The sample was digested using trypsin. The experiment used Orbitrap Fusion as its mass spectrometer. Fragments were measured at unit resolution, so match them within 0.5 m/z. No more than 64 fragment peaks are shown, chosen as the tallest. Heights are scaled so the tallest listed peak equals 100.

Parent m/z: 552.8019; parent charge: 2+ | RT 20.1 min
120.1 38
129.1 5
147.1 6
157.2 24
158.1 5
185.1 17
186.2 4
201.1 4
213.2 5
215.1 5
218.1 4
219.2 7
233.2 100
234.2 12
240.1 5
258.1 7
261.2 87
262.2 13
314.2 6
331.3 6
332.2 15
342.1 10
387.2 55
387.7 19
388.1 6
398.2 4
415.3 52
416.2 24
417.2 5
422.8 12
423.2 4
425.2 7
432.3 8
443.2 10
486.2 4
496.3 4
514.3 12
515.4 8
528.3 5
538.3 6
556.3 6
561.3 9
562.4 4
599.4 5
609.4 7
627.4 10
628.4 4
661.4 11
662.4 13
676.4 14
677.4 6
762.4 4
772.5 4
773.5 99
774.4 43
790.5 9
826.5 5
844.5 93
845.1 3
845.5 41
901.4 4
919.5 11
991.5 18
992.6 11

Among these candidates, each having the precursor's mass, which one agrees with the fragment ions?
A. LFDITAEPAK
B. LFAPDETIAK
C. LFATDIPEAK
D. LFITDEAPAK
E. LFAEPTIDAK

B
Compare the matched b and y ions: 11 for A, 14 for B, 11 for C, 10 for D and 11 for E.

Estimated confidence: near certain, 99%
Identified fragments:
  120.1 imm. F
  129.1 y1-H2O
  147.1 y1
  201.1 y2-NH3
  218.1 y2
  233.2 a2
  261.2 b2
  331.3 y3
  332.2 b3
  387.2 y7²⁺
  415.3 y4-NH3
  422.8 y8²⁺
  432.3 y4
  496.3 y9²⁺
  561.3 y5
  562.4 y5 iso1
  676.4 y6
  677.4 y6 iso1
  773.5 y7
  826.5 y8-H2O
  844.5 y8
  991.5 y9
  992.6 y9 iso1